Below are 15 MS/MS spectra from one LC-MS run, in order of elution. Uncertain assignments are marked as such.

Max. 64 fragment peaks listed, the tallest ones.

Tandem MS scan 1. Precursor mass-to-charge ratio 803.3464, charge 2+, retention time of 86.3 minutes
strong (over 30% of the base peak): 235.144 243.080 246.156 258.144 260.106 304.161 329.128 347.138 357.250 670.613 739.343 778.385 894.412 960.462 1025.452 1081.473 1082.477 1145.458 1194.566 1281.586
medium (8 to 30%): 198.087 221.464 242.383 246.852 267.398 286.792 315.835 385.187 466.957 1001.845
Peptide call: MQSLGMDAYM[Oxidation]AGSAR with an M+1 precursor (about even) or MQSLGM[Oxidation]DAYMAGSAR with an M+1 precursor (less likely)
Measured neutral mass: 1604.678 Da (M+1 peak)
Peak identities (best match):
y11-CH4SO isotope 1082.477
y11-CH4SO 1081.473
b2 260.106
y13-CH4SO 1281.586
b3 347.138
b2-NH3 243.080
y11 1145.458
b3-H2O 329.128
y2 246.156
y8-CH4SO 778.385
SLG internal 258.144

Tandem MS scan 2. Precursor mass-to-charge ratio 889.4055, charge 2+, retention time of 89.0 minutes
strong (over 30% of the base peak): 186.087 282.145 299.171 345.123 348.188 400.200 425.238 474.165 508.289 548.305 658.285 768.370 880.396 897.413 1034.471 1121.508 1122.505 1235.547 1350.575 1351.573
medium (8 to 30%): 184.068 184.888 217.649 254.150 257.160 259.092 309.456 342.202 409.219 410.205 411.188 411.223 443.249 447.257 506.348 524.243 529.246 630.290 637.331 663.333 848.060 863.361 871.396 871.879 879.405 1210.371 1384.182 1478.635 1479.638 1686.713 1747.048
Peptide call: QGLQDNSHEMESFVR with an M+1 precursor (almost certain)
Theoretical neutral mass: 1775.7897 Da
Intensity explained: 56%
Backbone bonds with an ion: 10 of 14
Measured neutral mass: 1776.796 Da (M+1 peak)
Residues the ladder does not order: Q1-G2, S12-R15
Peak identities:
b8 880.396
y7 897.413
y6 768.370
y8 1034.471
y4 508.289
y11 isotope 1351.573
b3-NH3 282.145
b3 299.171
y11 1350.575
y9 isotope 1122.505
y10 1235.547
b2 186.087
y9 1121.508
y5 637.331
y7-H2O 879.405
y2-NH3 257.160
y12 isotope 1479.638
b4-H2O 409.219
b5-H2O 524.243
y12 1478.635
b8-NH3 863.361
b4-NH3 410.205

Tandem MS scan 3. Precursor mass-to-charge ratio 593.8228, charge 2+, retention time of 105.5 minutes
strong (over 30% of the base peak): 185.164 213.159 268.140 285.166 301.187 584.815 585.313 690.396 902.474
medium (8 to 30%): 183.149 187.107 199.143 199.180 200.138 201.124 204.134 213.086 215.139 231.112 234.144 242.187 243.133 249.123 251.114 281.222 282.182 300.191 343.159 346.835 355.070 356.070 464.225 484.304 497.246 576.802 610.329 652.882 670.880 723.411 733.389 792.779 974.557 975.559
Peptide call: QRPDLIMTGR (about even)
Measured neutral mass: 1185.631 Da
Peak identities:
y8 902.474
prec-NH3++ 585.313
prec-H2O++ 584.815
b2-NH3 268.140
b2 285.166
y6 690.396
b4 497.246
y4 464.225
b6 723.411
b5 610.329
PD internal 213.086

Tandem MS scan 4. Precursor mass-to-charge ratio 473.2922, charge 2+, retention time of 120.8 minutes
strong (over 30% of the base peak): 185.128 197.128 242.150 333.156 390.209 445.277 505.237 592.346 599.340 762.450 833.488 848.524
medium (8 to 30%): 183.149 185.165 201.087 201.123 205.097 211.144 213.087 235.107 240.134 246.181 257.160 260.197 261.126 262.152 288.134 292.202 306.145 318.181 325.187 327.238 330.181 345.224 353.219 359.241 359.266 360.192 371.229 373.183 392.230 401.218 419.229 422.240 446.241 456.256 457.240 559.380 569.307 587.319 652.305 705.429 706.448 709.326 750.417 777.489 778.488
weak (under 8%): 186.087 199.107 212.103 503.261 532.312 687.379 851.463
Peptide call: PAAFSLIVK (highly likely)
Theoretical neutral mass: 944.5695 Da
Intensity explained: 13%
Backbone bonds with an ion: 6 of 8
Measured neutral mass: 944.570 Da
Residues the ladder does not order: S5-L6, V8-K9
Peak identities:
y8 848.524
y2 246.181
b3 240.134
y7 777.489
b6-H2O 569.307
y6 706.448
y3 359.266
y5 559.380
b6 587.319

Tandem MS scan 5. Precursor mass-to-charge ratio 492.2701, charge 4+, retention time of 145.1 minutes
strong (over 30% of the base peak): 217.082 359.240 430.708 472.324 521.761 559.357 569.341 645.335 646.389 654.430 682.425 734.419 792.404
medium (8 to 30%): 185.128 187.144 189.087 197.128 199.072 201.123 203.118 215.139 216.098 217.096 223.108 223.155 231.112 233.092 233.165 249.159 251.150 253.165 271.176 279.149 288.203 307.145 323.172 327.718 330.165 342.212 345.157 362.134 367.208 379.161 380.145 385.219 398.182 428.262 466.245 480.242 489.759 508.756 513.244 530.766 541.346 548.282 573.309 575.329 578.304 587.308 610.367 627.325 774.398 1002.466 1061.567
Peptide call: KM[Oxidation]FTAHQVTLFSSIAIR (more likely than not)
Measured neutral mass: 1965.051 Da
Peak identities:
y3 359.240
b9-H2O++ 521.761
b7++ 430.708
y5 559.357
y4 472.324
y6 646.389
b8++ 480.242
b9++ 530.766
b10-H2O++ 578.304
b10++ 587.308
y2 288.203
y5-H2O 541.346
y2-NH3 271.176
y3-NH3 342.212

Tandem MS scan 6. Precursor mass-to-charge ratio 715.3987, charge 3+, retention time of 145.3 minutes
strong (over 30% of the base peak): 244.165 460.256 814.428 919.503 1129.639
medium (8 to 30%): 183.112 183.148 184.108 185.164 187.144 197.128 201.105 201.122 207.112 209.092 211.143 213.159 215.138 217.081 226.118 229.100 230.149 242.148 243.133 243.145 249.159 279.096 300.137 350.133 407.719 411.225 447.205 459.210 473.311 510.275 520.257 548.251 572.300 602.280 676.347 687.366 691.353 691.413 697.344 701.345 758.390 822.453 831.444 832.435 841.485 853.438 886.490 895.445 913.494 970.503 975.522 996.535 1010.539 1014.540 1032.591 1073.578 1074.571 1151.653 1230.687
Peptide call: NKSEIELVTPLPMAFTKPK with an M+1 precursor (almost certain)
Theoretical neutral mass: 2142.1759 Da
Intensity explained: 48%
Backbone bonds with an ion: 12 of 18
Measured neutral mass: 2143.174 Da (M+1 peak)
Residues the ladder does not order: N1-K2, S3-I5, A14-F15, T16-K17, P18-K19
Peak identities:
y8 919.503
b7 814.428
y10 1129.639
y8++ 460.256
y2 244.165
b6 701.345
PMAFTK internal 676.347
b9 1014.540
y6 691.413
PMA internal 300.137
b8 913.494
y7 822.453
PMAFT internal 548.251
PLPMA internal 510.275
y11 1230.687
b2-NH3 226.118
b2 243.145
PMAF internal 447.205
b5 572.300
y4 473.311
SEIE internal 459.210
y9 1032.591
b9-H2O 996.535
b7++ 407.719

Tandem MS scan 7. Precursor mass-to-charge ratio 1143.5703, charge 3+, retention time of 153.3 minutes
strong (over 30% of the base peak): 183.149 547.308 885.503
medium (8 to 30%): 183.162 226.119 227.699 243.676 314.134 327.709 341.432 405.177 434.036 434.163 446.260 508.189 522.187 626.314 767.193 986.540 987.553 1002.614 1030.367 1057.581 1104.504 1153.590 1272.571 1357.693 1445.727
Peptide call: SEPIPDPSGYAAM[Oxidation]VVLGGPQSANDATPQITGELK with an M+2 precursor (about even)
Measured neutral mass: 3427.689 Da (M+2 peak)
Peak identities:
y8 885.503
y5 547.308
PQ internal 226.119
b3 314.134
y13 1357.693
y10 1057.581
y4 446.260
PQITGE internal 626.314
PSGY internal 405.177

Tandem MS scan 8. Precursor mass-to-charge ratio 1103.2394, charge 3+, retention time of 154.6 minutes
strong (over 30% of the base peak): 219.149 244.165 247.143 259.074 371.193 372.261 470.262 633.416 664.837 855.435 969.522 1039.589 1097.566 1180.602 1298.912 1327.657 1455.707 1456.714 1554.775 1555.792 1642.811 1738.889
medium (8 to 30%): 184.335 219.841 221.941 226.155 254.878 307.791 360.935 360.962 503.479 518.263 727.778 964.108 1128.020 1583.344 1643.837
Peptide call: FVEAALSHIETEQVSIEM[Oxidation]SSPTTAVLFKPK with an M+2 precursor (highly likely)
Theoretical neutral mass: 3304.6901 Da
Intensity explained: 55%
Backbone bonds with an ion: 9 of 29
Measured neutral mass: 3306.696 Da (M+2 peak)
Residues the ladder does not order: F1-V2, E3-A5, L6-H8, I9-E10, T11-E12, S15-F27, P29-K30
Peak identities:
a2 219.149
b13 isotope 1456.714
y2 244.165
y3 372.261
b12 1327.657
PTTAV internal 470.262
b2 247.143
b13 1455.707
VEAA internal 371.193
b10 1097.566
b11-H2O 1180.602
b8 855.435
b14 1554.775
y2-H2O 226.155
b5 518.263

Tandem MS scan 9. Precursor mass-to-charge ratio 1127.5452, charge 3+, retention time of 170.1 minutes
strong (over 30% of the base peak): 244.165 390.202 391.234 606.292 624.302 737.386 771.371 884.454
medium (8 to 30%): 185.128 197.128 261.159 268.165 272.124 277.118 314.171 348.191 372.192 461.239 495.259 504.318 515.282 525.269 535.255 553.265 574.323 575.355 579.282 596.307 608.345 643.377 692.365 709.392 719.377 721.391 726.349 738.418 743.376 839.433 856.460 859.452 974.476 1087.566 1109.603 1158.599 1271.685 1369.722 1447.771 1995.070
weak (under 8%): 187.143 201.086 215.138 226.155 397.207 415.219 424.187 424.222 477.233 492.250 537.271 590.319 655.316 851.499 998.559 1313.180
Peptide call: SGAISYQPNAAERWEFSPDGRN[Deamidated]VTFHLNSK with an M+1 precursor (about even)
Measured neutral mass: 3379.614 Da (M+1 peak)
Peak identities:
y3 348.191
b6 579.282
y13++ 743.376
y7-NH3++ 415.219

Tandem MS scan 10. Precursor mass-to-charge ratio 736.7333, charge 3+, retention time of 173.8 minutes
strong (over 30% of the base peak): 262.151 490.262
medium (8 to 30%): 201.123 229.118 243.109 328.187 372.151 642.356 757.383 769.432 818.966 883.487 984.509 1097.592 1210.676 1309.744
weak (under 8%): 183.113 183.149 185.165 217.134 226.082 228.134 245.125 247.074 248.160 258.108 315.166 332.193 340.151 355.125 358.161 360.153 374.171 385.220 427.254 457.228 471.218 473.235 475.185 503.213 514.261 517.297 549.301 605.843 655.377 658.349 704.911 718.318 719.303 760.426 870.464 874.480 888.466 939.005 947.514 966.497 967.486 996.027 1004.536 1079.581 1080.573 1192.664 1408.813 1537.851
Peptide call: SLNQEVEVVILNIDKEHTK (almost certain)
Theoretical neutral mass: 2207.1798 Da
Intensity explained: 60%
Backbone bonds with an ion: 16 of 18
Measured neutral mass: 2207.178 Da
Residues the ladder does not order: S1-L2, T18-K19
Peak identities:
y10 1210.676
y9 1097.592
y8 984.509
b2 201.123
y11 1309.744
EV internal 229.118
NQ internal 243.109
y14++ 818.966
y5 642.356
VEV internal 328.187
NQE internal 372.151
y13++ 769.432
y6 757.383
y15++ 883.487
y13 1537.851
y17++ 1004.536
y7 870.464
y12 1408.813
y11++ 655.377
EVE internal 358.161
y3 385.220
y4 514.261
y2 248.160
y12++ 704.911
y9-NH3 1080.573
y10++ 605.843
LN internal 228.134
b3 315.166
b2-H2O 183.113
EVEV internal 457.228
y8-NH3 967.486
y9-H2O 1079.581
EVE-H2O internal 340.151
y17-NH3++ 996.027
VEVV internal 427.254
y16-NH3++ 939.005
y10-H2O 1192.664
y9++ 549.301
y16++ 947.514
y8-H2O 966.497
y13-H2O++ 760.426
NQEV internal 471.218
y15-H2O++ 874.480
QE internal 258.108

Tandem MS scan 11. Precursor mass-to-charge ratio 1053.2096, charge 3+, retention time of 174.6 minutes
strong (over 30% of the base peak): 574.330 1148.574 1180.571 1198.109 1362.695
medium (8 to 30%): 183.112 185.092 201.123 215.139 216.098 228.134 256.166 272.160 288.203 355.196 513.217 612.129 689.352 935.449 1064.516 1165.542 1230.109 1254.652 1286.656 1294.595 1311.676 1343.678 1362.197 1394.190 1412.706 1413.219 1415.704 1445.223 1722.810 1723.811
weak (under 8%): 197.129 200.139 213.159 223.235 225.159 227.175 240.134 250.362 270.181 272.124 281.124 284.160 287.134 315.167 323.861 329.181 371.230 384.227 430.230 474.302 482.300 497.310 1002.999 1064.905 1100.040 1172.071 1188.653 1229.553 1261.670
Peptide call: VAVTTNIVPATVLVASQLETEM[Oxidation]YDGQTLR, carrying a sodium ion in place of a proton (+21.982 Da) at an undetermined site (about even)
Measured neutral mass: 3156.607 Da
Peak identities:
y21-CH4SO++ 1148.574
y22-CH4SO++ 1198.109
y5 574.330
y21++ 1180.571
y25-CH4SO++ isotope 1362.695
y22++ 1230.109
y24-CH4SO++ 1311.676
y25-CH4SO++ 1362.197
y23-CH4SO++ 1254.652
y2 288.203
y10-CH4SO 1165.542
y24++ 1343.678
y25++ 1394.190
y6 689.352
AVT internal 272.160
y23++ 1286.656
PATVL internal 482.300
TNI internal 329.181
y21-NH3++ 1172.071
TTNI internal 430.230
b4 371.230
b3 270.181
y10 1229.553
ASQ internal 287.134

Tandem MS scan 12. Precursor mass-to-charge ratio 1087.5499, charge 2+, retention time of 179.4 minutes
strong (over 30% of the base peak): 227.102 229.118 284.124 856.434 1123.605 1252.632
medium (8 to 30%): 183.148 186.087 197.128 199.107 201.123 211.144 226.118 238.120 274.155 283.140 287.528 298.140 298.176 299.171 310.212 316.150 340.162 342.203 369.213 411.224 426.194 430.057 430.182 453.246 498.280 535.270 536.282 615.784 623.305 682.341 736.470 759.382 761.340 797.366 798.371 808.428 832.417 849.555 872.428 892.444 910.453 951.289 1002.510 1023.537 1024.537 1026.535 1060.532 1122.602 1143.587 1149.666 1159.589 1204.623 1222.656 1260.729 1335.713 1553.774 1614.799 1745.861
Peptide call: IDLSMYDNVVILDFTDATK with an M+1 precursor (highly likely)
Theoretical neutral mass: 2172.0660 Da
Intensity explained: 28%
Backbone bonds with an ion: 9 of 18
Measured neutral mass: 2173.085 Da (M+1 peak)
Residues the ladder does not order: I1-D2, S4-D7, N8-V9, T15-K19
Peak identities:
b2 229.118
y10 isotope 1123.605
y8 910.453
y9 isotope 1024.537
y10 1122.602
a2 201.123
y9 1023.537
y6 682.341
b3 342.203
b4-H2O 411.224
DLS-H2O internal 298.140
y7 isotope 798.371
y7 797.366
y5 535.270
y12 1335.713
y8-H2O 892.444
DLS internal 316.150

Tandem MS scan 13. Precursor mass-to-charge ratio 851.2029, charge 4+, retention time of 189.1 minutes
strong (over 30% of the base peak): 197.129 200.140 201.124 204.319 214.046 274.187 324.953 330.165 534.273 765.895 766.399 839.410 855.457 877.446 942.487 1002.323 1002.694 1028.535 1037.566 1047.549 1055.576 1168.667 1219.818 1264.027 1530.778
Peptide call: LQQEKDISIIITDLIM[Oxidation]PEKEGIETIMEVR with an M+1 precursor (highly likely)
Theoretical neutral mass: 3399.7881 Da
Intensity explained: 66%
Backbone bonds with an ion: 10 of 28
Measured neutral mass: 3400.782 Da (M+1 peak)
Residues the ladder does not order: L1-I7, I11-I15, P17-E20, G21-I22, E23-I25, M26-E27, V28-R29
Peak identities:
y13 1530.778
b9 1055.576
y4 534.273
y13++ isotope 766.399
y9 1047.549
y2 274.187
b7 855.457
b9-H2O 1037.566
b8 942.487
y7 877.446
y14++ 839.410
y13++ 765.895
b10 1168.667
IS internal 201.124
ITD internal 330.165

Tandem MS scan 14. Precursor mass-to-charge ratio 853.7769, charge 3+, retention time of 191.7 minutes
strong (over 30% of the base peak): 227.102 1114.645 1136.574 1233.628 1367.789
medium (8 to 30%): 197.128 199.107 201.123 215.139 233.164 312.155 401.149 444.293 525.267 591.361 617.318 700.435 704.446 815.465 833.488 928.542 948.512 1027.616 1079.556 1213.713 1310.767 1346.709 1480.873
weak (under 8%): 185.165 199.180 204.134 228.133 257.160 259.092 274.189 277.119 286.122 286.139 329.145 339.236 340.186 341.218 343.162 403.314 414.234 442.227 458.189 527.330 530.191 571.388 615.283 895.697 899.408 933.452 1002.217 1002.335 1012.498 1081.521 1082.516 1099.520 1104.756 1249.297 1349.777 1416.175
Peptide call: GLDGVQAEELSILPGMDEIFGLVR with an M+1 precursor (almost certain)
Theoretical neutral mass: 2557.3098 Da
Intensity explained: 51%
Backbone bonds with an ion: 16 of 23
Measured neutral mass: 2558.309 Da (M+1 peak)
Residues the ladder does not order: G1-D3, Q6-E9, G21-L22, V23-R24
Peak identities:
y11 1233.628
y10 1136.574
y11++ 617.318
y7 833.488
y8 948.512
y5 591.361
y7-H2O 815.465
y9 1079.556
y6 704.446
LS internal 201.123
y4 444.293
PGMD internal 401.149
y12 1346.709
b11 1099.520
b11-H2O isotope 1082.516
b11-H2O 1081.521
b9 899.408
a5 414.234
PGM internal 286.122
PGMDE internal 530.191
y2-NH3 257.160
b4 343.162
b5 442.227
b3 286.139
VQ internal 228.133
QAE internal 329.145
EE internal 259.092
b10 1012.498
y2 274.189
QAEE internal 458.189

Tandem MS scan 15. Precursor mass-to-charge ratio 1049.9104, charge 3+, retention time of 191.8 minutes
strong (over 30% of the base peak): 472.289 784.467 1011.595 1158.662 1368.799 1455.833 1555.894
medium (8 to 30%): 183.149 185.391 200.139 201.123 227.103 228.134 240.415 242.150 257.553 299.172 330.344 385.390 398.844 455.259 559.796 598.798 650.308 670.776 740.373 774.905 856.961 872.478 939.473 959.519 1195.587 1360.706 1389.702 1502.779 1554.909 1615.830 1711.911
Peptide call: HKSNMELVAQGVANIVSPLFGGIPVTGAIAR with an M+1 precursor (highly likely)
Theoretical neutral mass: 3145.7070 Da
Intensity explained: 52%
Backbone bonds with an ion: 9 of 30
Measured neutral mass: 3146.709 Da (M+1 peak)
Residues the ladder does not order: H1-V8, A9-G11, V12-N14, P18-L19, G21-I23, P24-R31
Peak identities:
y14 1368.799
y8 784.467
y15 1455.833
y11 1011.595
y12 1158.662
y16 1554.909
b11 1195.587
b8 939.473
b14++ 740.373
NI internal 228.134
VAQ internal 299.172
NI-CO internal 200.139
VT internal 201.123
GAI internal 242.150

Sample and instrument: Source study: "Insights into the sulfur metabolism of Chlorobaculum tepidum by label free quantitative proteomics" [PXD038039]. Organism: Chlorobaculum tepidum TLS. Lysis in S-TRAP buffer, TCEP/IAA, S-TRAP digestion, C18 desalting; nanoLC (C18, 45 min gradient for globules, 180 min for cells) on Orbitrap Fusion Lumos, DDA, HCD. Conditions of this sample: material: whole cell lysate; time: 20 hours post incubation. The proteins were cleaved with trypsin. Tandem mass spectra were obtained by HCD.